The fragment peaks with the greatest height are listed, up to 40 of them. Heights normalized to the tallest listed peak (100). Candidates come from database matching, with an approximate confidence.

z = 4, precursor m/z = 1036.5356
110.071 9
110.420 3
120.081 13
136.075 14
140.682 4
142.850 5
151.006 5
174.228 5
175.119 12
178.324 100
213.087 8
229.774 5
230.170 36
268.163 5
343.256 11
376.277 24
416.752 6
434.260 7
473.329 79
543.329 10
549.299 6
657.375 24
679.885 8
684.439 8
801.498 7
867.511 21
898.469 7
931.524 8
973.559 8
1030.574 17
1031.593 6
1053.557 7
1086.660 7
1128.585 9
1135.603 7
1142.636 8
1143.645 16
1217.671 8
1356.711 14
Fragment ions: 473.329 y2+, 230.170 intact tag, 376.277 y1+, 657.375 b4+, 867.511 b6+, 1030.574 b7+, 1143.645 b8+, 136.075 immonium Y, 543.329 b3+, 110.071 immonium H, 801.498 y5+
Possible identities:
- (+229.16)-VVDNPIYLSDM(+15.99)GAALTGAESHELQDVLEETNIPK(+229.16) 60%
Measured neutral mass: 4142.113 Da

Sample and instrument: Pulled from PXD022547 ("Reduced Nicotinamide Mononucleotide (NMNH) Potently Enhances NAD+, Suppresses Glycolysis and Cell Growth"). Material from Homo sapiens was analysed. The sample: material: cultured cells. Proteins were proteolysed with trypsin. Precursors were fragmented using HCD; instrument: Orbitrap Fusion Lumos.